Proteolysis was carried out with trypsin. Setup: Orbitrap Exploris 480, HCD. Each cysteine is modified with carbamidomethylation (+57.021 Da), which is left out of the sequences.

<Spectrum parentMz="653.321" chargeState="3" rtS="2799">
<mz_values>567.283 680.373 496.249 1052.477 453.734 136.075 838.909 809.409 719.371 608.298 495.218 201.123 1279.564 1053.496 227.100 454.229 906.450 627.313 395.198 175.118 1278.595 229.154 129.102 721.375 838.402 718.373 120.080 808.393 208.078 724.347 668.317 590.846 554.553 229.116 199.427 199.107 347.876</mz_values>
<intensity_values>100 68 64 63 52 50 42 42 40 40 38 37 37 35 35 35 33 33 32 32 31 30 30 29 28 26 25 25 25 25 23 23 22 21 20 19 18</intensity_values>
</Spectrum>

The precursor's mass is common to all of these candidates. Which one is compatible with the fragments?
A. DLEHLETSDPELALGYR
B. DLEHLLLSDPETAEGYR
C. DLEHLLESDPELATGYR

Answer: C
Tally of matched b and y ions: 6 for A, 6 for B and 14 for C.

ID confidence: 0.99
What each peak is: 175.118: y1 | 395.198: y3 | 496.249: y4 | 567.283: y5 | 680.373: y6 | 809.409: y7 | 906.450: y8 | 453.734: y8++ | 229.116: b2 | 495.218: b4 | 608.298: b5 | 721.375: b6 | 1052.477: b9 | 1278.595: b11 | 201.123: a2 | 199.107: int PE-CO | 227.100: int PE | 136.075: Y immonium